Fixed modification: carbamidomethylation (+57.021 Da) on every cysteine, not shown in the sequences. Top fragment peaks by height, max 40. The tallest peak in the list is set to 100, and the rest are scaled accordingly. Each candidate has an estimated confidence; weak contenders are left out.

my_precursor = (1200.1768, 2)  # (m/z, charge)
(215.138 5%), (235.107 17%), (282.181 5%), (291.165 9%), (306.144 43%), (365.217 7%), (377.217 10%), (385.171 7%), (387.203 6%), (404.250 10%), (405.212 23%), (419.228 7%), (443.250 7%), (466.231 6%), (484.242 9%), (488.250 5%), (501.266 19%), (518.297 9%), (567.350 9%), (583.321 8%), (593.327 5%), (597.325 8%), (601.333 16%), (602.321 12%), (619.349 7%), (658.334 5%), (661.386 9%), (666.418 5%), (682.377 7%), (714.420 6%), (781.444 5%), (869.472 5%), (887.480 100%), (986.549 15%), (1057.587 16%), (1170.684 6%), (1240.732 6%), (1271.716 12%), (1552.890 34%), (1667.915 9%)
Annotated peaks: none
Proposed sequence: not identified
Precursor neutral mass: 2398.339 Da

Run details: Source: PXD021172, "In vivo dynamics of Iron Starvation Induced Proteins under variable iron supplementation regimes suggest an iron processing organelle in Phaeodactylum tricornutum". This one is from Phaeodactylum tricornutum. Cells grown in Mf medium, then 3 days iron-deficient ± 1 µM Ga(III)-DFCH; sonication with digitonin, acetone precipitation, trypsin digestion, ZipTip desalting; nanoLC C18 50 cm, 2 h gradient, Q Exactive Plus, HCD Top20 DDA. Sample conditions: material: cells. The protease here was trypsin. Spectra from Q Exactive Plus.